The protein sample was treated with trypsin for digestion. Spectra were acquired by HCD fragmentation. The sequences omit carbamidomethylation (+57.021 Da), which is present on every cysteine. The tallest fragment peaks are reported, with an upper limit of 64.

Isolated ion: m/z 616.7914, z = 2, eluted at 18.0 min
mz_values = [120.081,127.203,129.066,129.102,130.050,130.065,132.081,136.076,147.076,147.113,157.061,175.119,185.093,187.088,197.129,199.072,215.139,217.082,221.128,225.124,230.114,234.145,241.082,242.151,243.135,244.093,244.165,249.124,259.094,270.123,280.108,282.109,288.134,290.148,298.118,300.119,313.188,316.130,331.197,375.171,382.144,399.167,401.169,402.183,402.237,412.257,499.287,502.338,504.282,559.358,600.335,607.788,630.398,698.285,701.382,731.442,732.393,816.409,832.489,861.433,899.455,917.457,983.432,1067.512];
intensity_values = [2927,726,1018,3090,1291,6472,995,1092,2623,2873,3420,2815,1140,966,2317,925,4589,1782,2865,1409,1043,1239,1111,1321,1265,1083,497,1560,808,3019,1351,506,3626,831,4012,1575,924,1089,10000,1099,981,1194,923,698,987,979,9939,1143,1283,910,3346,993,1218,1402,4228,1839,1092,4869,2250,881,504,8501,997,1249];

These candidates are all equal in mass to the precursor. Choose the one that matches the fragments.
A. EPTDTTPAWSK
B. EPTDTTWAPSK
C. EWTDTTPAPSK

Choice C (EWTDTTPAPSK). Matched ions (b and y): 2 for A, 4 for B and 10 for C.

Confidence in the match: near certain, 99%
Labelled peaks: y1 at 147.113, y2 at 234.145, y3 at 331.197, y4 at 402.237, y5 at 499.287, y6 at 600.335, y7 at 701.382, y8 at 816.409, y9 at 917.457, b2 at 316.130, y1-H2O at 129.102, y3-H2O at 313.188, y9-H2O at 899.455, b2-H2O at 298.118, b3-H2O at 399.167, a2 at 288.134, p-H2O^2 at 607.788, internal PS at 185.093, internal TD-H2O at 199.072, internal TD at 217.082